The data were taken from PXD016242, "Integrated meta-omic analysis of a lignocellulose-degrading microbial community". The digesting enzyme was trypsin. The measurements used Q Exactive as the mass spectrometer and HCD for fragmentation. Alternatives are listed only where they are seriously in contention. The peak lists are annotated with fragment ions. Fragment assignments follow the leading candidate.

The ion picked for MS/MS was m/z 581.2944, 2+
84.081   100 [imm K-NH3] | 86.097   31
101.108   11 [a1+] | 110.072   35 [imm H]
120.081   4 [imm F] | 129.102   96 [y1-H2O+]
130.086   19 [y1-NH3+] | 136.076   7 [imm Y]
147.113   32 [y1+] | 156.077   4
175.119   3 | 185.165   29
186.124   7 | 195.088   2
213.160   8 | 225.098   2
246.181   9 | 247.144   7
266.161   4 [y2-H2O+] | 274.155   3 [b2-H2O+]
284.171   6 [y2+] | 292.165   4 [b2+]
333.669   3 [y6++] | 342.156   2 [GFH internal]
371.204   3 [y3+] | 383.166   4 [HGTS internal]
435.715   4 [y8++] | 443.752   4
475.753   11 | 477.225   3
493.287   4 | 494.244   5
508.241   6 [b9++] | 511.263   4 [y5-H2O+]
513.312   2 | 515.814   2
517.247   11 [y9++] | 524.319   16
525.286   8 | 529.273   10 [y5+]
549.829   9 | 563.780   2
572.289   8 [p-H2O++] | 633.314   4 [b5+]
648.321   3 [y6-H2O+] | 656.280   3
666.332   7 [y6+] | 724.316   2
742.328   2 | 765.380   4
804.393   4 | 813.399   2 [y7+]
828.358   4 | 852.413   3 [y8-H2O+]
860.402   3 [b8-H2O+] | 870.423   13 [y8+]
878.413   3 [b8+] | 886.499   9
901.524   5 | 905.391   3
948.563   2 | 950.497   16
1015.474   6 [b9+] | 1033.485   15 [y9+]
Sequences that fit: {"KYGFHGTSHK": "secure"}
Mods: none; Chemical formula: C53H76N16O14; Precursor mass error: +1.3 ppm; Backbone bonds with an ion: 8 of 9; Measured neutral mass: 1160.574 Da